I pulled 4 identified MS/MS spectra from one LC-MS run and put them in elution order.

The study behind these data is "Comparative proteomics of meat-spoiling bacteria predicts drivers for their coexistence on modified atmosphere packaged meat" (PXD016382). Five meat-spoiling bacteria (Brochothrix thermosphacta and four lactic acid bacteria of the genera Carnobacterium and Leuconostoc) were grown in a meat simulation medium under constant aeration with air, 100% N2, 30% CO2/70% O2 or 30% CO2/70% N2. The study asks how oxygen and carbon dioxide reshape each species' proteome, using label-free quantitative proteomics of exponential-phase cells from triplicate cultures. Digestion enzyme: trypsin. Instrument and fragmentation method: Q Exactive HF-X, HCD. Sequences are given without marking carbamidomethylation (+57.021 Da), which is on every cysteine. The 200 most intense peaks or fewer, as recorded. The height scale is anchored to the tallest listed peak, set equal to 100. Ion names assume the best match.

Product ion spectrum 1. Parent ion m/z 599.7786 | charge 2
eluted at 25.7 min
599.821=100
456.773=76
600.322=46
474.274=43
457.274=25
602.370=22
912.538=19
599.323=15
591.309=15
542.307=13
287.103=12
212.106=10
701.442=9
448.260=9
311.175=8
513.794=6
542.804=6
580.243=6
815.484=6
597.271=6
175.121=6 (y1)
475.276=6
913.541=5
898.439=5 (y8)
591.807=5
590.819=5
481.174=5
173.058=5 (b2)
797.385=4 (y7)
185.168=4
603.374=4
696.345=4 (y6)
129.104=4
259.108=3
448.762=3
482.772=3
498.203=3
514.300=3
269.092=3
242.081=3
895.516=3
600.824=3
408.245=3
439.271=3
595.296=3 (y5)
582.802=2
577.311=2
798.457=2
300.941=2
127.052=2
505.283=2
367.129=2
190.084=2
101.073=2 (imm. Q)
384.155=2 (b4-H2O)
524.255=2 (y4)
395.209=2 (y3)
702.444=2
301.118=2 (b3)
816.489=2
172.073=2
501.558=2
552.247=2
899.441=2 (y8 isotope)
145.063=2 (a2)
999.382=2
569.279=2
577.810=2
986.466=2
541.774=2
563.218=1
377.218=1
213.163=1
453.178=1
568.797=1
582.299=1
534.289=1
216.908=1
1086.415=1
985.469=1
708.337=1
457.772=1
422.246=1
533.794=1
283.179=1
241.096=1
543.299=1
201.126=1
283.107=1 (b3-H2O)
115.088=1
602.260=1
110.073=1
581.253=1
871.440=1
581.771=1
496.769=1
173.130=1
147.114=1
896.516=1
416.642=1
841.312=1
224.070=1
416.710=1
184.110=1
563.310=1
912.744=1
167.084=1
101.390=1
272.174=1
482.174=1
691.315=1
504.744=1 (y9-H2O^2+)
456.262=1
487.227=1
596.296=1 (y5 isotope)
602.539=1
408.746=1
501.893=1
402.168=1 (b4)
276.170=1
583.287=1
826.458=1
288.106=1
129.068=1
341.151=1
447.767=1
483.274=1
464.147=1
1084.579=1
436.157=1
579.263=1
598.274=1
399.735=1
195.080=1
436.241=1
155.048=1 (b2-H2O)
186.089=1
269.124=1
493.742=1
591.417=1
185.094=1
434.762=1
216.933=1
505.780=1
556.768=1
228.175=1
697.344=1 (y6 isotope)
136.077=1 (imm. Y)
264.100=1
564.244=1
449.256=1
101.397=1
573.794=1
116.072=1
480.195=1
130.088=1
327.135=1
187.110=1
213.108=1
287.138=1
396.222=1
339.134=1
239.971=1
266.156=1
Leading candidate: N[Deamidated]GQTTTAEGYR (90%)
Mods: deamidation on N1 | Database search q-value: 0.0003

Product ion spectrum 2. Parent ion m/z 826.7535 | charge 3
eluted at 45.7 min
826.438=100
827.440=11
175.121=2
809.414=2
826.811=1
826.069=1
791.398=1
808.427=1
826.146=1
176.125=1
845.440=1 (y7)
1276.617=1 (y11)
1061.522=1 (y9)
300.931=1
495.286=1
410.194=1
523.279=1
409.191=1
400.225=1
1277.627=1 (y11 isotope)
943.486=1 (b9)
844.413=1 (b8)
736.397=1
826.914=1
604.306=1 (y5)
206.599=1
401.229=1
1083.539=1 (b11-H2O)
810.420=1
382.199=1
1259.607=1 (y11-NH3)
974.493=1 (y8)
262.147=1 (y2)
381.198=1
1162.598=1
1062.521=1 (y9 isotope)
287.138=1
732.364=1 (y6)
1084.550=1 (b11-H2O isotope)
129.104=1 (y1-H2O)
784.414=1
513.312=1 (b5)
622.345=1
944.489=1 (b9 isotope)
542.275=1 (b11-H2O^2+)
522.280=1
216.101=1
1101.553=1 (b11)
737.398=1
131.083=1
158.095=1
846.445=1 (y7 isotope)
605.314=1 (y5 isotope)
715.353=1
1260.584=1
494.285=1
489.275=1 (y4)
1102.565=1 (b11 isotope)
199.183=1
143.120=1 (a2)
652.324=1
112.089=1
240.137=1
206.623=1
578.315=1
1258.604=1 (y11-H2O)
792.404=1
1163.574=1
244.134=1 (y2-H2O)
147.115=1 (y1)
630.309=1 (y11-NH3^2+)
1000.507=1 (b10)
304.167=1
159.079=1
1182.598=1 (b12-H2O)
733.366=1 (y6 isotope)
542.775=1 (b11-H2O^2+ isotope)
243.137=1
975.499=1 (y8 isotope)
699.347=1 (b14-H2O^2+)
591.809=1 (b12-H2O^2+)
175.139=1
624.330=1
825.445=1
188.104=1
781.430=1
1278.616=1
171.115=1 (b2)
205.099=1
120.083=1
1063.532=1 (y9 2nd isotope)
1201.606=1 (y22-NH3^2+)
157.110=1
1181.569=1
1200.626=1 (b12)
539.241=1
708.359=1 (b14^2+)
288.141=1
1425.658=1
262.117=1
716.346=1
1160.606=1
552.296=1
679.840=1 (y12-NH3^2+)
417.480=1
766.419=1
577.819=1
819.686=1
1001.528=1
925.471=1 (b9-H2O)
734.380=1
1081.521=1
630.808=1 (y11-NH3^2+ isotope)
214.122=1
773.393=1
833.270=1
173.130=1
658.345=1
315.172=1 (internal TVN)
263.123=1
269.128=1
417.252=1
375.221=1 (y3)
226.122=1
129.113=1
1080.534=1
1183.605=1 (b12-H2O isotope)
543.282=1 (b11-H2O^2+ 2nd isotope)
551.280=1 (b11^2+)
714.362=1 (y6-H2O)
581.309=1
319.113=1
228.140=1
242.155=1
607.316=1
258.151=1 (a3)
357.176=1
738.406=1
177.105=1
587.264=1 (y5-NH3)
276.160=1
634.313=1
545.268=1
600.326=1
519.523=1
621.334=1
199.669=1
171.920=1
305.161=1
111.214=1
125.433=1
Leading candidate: GIDKVSDEVGTVNTSELQDNIDK picked at isotope +2 (99%)
Mods: none | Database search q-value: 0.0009

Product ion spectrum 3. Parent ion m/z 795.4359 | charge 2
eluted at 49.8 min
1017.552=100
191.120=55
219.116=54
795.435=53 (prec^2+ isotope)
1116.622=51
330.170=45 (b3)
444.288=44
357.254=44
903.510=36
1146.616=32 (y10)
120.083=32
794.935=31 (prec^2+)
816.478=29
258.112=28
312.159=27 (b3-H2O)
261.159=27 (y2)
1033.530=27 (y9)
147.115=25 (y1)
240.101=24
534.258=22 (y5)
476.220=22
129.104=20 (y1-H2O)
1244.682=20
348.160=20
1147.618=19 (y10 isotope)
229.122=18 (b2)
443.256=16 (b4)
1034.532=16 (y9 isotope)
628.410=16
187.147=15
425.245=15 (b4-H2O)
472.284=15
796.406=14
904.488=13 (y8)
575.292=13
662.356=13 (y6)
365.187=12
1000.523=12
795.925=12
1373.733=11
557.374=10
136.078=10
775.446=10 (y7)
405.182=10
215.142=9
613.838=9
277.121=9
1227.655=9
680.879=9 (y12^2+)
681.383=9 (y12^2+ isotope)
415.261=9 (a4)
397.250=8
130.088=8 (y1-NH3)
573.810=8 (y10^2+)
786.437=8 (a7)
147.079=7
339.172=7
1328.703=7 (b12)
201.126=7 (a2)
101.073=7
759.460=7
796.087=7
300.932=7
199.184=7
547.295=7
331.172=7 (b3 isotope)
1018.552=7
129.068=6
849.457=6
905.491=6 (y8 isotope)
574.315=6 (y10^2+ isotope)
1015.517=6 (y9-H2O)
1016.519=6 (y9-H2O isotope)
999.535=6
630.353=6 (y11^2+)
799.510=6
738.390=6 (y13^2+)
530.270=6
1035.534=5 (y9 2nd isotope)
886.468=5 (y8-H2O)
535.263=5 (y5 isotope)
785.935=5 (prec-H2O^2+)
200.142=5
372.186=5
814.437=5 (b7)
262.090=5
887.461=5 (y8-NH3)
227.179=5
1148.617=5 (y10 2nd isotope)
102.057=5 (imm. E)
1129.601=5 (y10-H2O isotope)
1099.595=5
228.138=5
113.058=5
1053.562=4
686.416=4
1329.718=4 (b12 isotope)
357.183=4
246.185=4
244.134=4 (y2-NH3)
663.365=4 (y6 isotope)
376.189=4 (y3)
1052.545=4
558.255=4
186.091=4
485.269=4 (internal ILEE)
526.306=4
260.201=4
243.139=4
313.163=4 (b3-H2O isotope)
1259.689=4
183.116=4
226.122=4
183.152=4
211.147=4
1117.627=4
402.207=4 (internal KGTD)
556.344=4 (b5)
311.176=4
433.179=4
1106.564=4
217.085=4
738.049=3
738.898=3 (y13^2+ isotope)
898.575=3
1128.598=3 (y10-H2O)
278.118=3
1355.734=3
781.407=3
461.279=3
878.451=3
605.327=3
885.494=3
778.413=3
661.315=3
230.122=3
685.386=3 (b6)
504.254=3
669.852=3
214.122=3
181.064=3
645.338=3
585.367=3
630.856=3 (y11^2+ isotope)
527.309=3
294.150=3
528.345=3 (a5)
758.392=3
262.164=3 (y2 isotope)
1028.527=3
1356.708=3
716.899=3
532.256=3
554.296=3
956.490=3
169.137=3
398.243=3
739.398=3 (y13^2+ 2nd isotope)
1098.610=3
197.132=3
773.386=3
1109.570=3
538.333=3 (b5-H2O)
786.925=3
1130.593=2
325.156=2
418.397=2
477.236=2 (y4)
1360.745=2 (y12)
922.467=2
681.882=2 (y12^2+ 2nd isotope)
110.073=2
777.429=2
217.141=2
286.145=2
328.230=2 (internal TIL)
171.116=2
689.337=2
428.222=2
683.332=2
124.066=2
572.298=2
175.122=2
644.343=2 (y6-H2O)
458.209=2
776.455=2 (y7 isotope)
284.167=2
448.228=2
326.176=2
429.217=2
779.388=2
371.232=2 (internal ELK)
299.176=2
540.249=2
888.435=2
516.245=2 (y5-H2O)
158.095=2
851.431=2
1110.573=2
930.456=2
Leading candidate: LDTILEELKGTDNK picked at isotope +1 (99%)
Mods: none | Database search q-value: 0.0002

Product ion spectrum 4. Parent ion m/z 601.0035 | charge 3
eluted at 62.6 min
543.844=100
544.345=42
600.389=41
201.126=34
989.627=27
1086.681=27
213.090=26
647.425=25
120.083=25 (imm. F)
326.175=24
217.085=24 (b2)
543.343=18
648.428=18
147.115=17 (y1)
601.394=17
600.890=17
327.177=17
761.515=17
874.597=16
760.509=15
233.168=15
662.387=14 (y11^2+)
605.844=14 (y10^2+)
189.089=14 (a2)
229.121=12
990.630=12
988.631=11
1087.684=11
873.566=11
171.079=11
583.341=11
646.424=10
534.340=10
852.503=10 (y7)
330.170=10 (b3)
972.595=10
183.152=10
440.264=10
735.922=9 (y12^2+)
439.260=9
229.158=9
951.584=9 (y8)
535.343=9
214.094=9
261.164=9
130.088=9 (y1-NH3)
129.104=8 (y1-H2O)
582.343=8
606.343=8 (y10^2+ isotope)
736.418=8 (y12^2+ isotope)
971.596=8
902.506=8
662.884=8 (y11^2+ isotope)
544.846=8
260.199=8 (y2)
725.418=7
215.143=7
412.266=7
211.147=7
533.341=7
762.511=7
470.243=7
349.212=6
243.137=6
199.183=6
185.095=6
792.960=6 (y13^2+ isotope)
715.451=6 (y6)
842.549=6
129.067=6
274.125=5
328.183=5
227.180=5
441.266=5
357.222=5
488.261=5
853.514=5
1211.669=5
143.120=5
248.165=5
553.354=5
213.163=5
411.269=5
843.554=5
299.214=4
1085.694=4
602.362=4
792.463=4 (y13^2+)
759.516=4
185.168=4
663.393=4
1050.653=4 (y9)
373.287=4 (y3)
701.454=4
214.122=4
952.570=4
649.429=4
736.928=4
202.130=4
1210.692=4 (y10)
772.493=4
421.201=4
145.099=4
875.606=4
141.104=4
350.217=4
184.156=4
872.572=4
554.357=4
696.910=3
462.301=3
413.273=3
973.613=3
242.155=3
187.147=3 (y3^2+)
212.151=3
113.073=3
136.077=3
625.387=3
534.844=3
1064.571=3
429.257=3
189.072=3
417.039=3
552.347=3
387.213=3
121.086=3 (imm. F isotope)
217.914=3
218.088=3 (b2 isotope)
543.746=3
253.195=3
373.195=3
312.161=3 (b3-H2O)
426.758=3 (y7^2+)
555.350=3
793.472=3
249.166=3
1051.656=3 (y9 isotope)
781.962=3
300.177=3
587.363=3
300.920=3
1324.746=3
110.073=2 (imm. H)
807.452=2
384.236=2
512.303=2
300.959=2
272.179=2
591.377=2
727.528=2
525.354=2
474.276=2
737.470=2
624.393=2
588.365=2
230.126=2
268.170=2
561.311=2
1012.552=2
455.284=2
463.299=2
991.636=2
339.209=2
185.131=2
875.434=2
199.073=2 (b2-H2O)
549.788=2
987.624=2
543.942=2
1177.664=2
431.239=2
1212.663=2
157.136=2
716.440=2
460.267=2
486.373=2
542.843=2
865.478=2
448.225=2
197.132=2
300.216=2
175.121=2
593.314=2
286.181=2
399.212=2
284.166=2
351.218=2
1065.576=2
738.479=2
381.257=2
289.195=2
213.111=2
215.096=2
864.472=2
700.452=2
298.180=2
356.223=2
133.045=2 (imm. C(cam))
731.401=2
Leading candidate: TDLFICVVHLDNLIK picked at isotope +1 (99%)
Mods: only the fixed ones | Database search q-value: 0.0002